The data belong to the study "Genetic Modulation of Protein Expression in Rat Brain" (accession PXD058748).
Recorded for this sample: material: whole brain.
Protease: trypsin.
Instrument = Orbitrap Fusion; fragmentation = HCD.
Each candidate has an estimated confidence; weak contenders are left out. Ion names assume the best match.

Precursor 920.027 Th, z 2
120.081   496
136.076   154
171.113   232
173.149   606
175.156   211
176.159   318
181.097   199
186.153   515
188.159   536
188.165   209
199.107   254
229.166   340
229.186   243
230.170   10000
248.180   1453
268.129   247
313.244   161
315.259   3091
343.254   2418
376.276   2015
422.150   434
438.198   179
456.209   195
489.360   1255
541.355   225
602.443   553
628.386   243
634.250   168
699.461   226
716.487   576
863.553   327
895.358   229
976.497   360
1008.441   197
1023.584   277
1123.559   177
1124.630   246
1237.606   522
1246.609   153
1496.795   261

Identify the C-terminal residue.
Lysine, written K.

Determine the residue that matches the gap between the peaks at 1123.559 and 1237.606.
A gap of 114.047 fits asparagine (N), residue mass 114.043.

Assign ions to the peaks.
376.28 -> y1, 489.36 -> y2, 602.44 -> y3, 716.49 -> y4, 863.55 -> y5, 1023.58 -> y6, 1124.63 -> y7, 1496.80 -> y11, 343.25 -> b1, 541.36 -> b3, 628.39 -> b4, 976.50 -> b7, 1123.56 -> b8, 1237.61 -> b9, 699.46 -> y4-NH3, 315.26 -> a1, 171.11 -> int(PT-CO), 181.10 -> int(PT-H2O), 199.11 -> int(PT), 422.15 -> int(C[+57.0215]FN), 634.25 -> int(PTSSTC[+57.0215]), 120.08 -> immonium F, 230.17 -> whole tag

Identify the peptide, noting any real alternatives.
[+229.1629]-LPTSSTC[+57.0215]FNLLK[+229.1629] [very high]

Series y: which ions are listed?
y1, y2, y3, y4, y5, y6, y7 and y11.